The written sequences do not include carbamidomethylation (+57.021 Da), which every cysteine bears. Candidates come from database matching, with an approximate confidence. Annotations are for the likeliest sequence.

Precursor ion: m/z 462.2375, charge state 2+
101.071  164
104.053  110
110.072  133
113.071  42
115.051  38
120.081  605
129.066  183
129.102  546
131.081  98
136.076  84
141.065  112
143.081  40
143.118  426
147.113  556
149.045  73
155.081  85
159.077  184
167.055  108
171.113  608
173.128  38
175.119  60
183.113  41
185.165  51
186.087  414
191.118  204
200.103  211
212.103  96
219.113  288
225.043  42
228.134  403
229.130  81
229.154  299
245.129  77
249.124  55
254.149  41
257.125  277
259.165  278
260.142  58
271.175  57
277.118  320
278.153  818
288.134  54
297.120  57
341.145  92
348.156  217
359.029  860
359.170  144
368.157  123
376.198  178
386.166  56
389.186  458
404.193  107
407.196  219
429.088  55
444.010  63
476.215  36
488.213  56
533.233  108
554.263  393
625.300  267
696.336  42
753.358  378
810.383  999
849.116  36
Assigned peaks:
mz,ion
810.383,y8
278.153,y2
171.113,b2
120.081,imm. F
147.113,y1
129.102,y1-18
389.186,y3-18
143.118,a2
186.087,int(GGA)
228.134,b3
554.263,y4
753.358,y7
277.118,int(FE)
219.113,int(AF)
257.125,int(GGAA)
625.300,y5
407.196,y3
348.156,int(AFE)
200.103,int(GAA)
191.118,int(AF-28)
129.066,int(GA)
101.071,int(GA-28)
104.053,imm. M
260.142,y2-18
249.124,int(FE-28)
696.336,y6
143.081,int(AA)
115.051,int(GG)
What it could be:
1. LGGAAFEMK | 0.99
Modifications: none
Formula: C41H66N10O12S
Theoretical neutral mass: 922.4582 Da
Intensity explained: 69%
Bonds covered: 8 of 8
Precursor neutral mass: 922.460 Da
Stretches of unproven order: none

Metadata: Conditions of this sample: material: cell pellet. Proteins were subjected to digestion with trypsin. Recorded on Q Exactive.